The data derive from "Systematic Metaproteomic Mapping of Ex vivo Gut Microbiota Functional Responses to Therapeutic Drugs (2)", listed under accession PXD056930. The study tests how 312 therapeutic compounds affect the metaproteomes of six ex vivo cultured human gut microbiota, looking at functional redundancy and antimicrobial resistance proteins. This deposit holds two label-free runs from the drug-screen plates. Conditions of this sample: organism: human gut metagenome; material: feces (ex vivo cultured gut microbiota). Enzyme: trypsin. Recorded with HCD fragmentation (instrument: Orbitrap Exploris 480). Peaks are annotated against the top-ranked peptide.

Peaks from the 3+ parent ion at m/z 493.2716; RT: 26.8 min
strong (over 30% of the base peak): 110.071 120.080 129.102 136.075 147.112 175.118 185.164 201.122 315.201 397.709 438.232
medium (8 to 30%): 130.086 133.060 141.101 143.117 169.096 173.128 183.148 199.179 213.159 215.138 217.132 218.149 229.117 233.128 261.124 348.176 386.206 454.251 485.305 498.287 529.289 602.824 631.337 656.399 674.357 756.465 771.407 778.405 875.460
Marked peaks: 147.112 [y1 +K]; 218.149 [y2 +A]; 315.201 [y3 +P]; 656.399 [y6 +LID]; 129.102 [y1-H2O]; 130.086 [y1-NH3]; 201.122 [y2-NH3]; 110.071 [immonium H]
Top candidate: HDDKGGLVLIDPAK (confidence 0.90)
Mods: none | Theoretical neutral mass: 1476.7936 Da | Precursor error: -0.5 ppm | Matched intensity: 31% | Bonds covered: 4 of 13 | Precursor neutral mass: 1476.793 Da | Order taken from the database: H1-V8, L9-D11